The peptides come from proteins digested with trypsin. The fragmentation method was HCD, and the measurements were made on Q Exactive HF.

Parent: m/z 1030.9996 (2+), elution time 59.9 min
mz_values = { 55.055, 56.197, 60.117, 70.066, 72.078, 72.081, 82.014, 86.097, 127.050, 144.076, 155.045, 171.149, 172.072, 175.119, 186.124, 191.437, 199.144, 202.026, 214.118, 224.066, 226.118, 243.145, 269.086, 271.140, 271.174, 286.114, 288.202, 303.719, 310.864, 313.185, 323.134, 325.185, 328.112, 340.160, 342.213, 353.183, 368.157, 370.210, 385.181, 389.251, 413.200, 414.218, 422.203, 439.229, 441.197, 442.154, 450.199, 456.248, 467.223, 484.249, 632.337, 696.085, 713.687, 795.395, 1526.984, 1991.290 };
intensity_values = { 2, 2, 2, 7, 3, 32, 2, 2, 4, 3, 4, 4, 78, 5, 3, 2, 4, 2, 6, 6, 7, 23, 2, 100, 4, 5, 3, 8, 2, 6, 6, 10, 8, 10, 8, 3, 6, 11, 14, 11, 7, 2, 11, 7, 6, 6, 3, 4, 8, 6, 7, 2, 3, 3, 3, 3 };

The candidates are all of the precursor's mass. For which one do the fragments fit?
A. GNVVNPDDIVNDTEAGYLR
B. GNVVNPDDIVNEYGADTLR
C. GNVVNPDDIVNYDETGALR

B, namely GNVVNPDDIVNEYGADTLR. Counting the matched b and y ions gives 6 for A, 9 for B and 6 for C.

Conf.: 99%
Fragment annotation: 175.119 is y1 | 288.202 is y2 | 389.251 is y3 | 632.337 is y6 | 795.395 is y7 | 172.072 is b2 | 271.140 is b3 | 370.210 is b4 | 484.249 is b5 | 271.174 is y2-NH3 | 155.045 is b2-NH3 | 353.183 is b4-NH3 | 467.223 is b5-NH3 | 144.076 is a2 | 243.145 is a3 | 342.213 is a4 | 171.149 is int. VV-CO | 186.124 is int. NV-CO | 199.144 is int. VV | 214.118 is int. NV | 313.185 is int. NVV | 328.112 is int. PDD | 441.197 is int. PDDI | 442.154 is int. NPDD | 456.248 is int. IVNE | 70.066 is imm. P | 72.081 is imm. V | 86.097 is imm. L/I